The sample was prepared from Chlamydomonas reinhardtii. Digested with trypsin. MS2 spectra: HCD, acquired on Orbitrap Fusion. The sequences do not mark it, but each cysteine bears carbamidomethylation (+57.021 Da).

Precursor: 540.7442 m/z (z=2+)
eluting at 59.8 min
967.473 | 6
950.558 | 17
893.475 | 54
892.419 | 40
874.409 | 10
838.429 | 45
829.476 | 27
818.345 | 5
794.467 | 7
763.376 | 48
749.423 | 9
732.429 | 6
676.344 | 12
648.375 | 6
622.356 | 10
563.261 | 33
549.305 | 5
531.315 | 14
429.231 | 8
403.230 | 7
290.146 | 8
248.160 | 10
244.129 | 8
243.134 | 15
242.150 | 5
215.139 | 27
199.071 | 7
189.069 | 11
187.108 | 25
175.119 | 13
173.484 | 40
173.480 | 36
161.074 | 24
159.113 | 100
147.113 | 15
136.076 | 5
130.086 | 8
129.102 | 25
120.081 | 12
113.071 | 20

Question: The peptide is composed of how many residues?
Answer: Peptide length = 9 residues.

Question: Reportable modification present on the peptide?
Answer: No.

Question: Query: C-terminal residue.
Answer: Arginine, symbol R.

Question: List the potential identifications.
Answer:
#1 GMESICLDR - 0.99

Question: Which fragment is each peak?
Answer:
a(2)+ 161.07
y(1)+ 175.12
b(2)+ 189.07
y(2)+ 290.15
y(3)+ 403.23
y(4)+ 563.26
y(5)+ 676.34
y(6)+ 763.38
y(7)-H2O+ 874.41
y(7)+ 892.42

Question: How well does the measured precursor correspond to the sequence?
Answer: -0.1 ppm, based on a calculated m/z of 540.7443.

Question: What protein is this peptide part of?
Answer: argininosuccinate synthase (CHLRE_09g416050v5, A8J506), residues 326 to 334.